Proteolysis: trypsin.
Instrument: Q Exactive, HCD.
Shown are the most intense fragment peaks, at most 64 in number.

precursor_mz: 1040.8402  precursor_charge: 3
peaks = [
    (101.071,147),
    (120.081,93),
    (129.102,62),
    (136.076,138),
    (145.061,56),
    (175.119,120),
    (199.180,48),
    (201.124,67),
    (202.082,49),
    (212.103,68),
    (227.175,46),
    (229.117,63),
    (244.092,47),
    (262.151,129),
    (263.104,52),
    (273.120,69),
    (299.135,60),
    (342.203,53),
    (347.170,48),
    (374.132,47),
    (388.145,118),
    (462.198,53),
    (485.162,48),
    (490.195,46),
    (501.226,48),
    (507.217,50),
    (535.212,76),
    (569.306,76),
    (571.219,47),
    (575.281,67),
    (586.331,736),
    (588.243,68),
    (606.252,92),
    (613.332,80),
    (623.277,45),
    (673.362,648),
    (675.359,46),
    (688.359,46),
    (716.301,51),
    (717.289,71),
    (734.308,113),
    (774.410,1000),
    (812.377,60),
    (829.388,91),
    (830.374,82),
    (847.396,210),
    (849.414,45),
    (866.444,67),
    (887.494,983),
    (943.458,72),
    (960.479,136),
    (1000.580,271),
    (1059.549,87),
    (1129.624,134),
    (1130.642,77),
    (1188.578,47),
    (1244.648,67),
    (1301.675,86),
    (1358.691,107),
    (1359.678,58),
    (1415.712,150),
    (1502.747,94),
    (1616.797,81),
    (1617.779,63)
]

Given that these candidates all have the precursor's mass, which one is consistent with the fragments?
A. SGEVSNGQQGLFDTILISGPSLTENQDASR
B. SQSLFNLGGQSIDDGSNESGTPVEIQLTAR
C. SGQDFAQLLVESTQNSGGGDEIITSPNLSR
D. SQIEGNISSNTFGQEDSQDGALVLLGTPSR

Answer: C (SGQDFAQLLVESTQNSGGGDEIITSPNLSR). For the b and y ions, the match counts are 3 for A, 1 for B, 23 for C and 2 for D.

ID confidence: near certain, 99%
Assigned peaks:
  774.410 y7
  887.494 y8
  586.331 y5
  673.362 y6
  1000.580 y9
  847.396 b8
  1415.712 y14
  101.071 imm. Q
  960.479 b9
  1129.624 y10
  262.151 y2
  175.119 y1
  388.145 b4
  734.308 b7
  1358.691 y13
  1502.747 y15
  120.081 imm. F
  606.252 b6
  829.388 b8-H2O
  1059.549 b10
  1301.675 y12
  830.374 b8-NH3
  1616.797 y16
  569.306 y5-NH3
  535.212 b5
  943.458 b9-NH3
  717.289 b7-NH3
  273.120 b3
  588.243 b6-H2O
  212.103 PN internal
  201.124 LS internal
  1244.648 y11
  229.117 VE internal
  299.135 SPN internal
  145.061 b2
  462.198 QDFA internal
  342.203 LVE internal
  263.104 DF internal
  716.301 b7-H2O
  507.217 a5
  202.082 NS internal
  347.170 FAQ internal
  199.180 LL-CO internal
  244.092 QD internal
  227.175 LL internal